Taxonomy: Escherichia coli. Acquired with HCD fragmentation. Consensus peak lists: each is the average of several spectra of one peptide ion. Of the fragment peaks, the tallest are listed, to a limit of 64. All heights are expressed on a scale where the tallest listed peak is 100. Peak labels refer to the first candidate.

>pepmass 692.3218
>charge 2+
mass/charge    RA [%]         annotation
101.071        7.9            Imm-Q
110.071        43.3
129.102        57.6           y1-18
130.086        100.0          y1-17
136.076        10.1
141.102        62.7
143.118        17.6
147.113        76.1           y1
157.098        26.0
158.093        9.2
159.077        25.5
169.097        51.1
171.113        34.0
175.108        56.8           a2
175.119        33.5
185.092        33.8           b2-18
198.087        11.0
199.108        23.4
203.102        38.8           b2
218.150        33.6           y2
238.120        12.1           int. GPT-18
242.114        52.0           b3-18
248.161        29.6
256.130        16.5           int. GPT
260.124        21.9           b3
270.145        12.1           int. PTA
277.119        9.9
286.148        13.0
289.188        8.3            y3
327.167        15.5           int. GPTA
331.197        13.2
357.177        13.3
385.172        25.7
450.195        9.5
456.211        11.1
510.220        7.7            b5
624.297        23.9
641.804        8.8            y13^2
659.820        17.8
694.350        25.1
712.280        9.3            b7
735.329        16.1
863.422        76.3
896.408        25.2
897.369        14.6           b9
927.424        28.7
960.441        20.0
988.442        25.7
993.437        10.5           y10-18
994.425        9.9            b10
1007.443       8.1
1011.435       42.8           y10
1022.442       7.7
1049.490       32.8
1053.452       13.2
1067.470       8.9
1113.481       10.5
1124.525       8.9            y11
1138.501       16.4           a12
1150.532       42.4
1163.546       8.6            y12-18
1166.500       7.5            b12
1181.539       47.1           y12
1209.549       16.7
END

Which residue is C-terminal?
Lysine, written K.

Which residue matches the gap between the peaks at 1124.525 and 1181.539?
The interval measures 57.014 and matches glycine (G), residue mass 57.021.

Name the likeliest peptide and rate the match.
{"TTGLDSDQGPTAAK + a sodium ion in place of a proton (+21.982 Da) (site open)": "99%"}

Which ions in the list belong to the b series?
b2, b3, b5, b7, b9, b10 and b12.

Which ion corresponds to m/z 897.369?
m/z 897.369 corresponds to b9, i.e. the first 9 residues (TTGLDSDQG), charge 1+.

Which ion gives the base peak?
The ion at m/z 130.086 is y1-17, corresponding to the last residue (K), charge 1+ after loss of ammonia.